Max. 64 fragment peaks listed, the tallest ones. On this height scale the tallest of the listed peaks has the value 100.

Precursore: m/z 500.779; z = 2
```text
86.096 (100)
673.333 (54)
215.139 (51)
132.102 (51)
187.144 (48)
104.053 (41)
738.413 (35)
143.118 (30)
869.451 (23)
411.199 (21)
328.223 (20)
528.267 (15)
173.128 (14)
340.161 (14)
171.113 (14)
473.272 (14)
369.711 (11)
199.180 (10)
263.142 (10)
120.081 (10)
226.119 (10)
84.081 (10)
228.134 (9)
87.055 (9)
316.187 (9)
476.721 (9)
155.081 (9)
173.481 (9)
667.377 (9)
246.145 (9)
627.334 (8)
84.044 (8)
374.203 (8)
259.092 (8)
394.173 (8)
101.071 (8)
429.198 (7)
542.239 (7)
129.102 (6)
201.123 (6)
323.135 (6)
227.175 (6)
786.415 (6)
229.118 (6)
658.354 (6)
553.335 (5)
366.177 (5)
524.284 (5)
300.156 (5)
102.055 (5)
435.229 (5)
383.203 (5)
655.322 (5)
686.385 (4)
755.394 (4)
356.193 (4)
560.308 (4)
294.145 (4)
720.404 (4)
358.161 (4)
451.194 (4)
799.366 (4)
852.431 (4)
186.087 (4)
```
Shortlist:
* TLLPGANAML - very high
Modifications: none; Formula: C44H77N11O13S; Monoisotopic mass: 999.5423 Da; Matched intensity: 64%; Backbone bonds with an ion: 6 of 9; Organism: Homo sapiens
Explained peaks:
```text
86.096 (100) [Imm-L/I]
673.333 (54) [y7]
215.139 (51) [b2]
132.102 (51) [y1]
187.144 (48) [a2]
104.053 (41) [Imm-M]
738.413 (35) [b8]
143.118 (30) [unknown]
869.451 (23) [b9]
411.199 (21) [internal-PGANA]
328.223 (20) [b3]
528.267 (15) [unknown]
173.128 (14) [unknown]
340.161 (14) [internal-PGAN]
171.113 (14) [unknown]
473.272 (14) [unknown]
369.711 (11) [unknown]
199.180 (10) [internal-LL-CO]
263.142 (10) [y2]
120.081 (10) [unknown]
226.119 (10) [internal-PGA]
84.081 (10) [unknown]
228.134 (9) [unknown]
87.055 (9) [Imm-N]
316.187 (9) [unknown]
476.721 (9) [unknown]
155.081 (9) [internal-PG]
173.481 (9) [unknown]
667.377 (9) [b7]
246.145 (9) [unknown]
627.334 (8) [unknown]
84.044 (8) [unknown]
374.203 (8) [unknown]
259.092 (8) [unknown]
394.173 (8) [unknown]
101.071 (8) [unknown]
429.198 (7) [unknown]
542.239 (7) [internal-PGANAM]
129.102 (6) [unknown]
201.123 (6) [unknown]
323.135 (6) [unknown]
227.175 (6) [internal-LL]
786.415 (6) [y8]
229.118 (6) [unknown]
658.354 (6) [unknown]
553.335 (5) [b6]
366.177 (5) [unknown]
524.284 (5) [unknown]
300.156 (5) [unknown]
102.055 (5) [unknown]
435.229 (5) [unknown]
383.203 (5) [unknown]
655.322 (5) [unknown]
686.385 (4) [unknown]
755.394 (4) [unknown]
356.193 (4) [unknown]
560.308 (4) [unknown]
294.145 (4) [unknown]
720.404 (4) [b8-H2O]
358.161 (4) [unknown]
451.194 (4) [unknown]
799.366 (4) [unknown]
852.431 (4) [b9-NH3]
186.087 (4) [internal-AN]
```
Probable second peptide in the scan: GLEEVVQNL, charge 2, m/z 500.77; its peaks: b2 171.11, y2 246.15, b3 300.16, y3 374.20, b4 429.20, y4 473.27, b5 528.27, b6 627.33, b7 755.39

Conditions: Source species: Homo sapiens. Peptides analyzed as is, no protease digest. The instrument in this experiment was Orbitrap Fusion; ions were fragmented by HCD.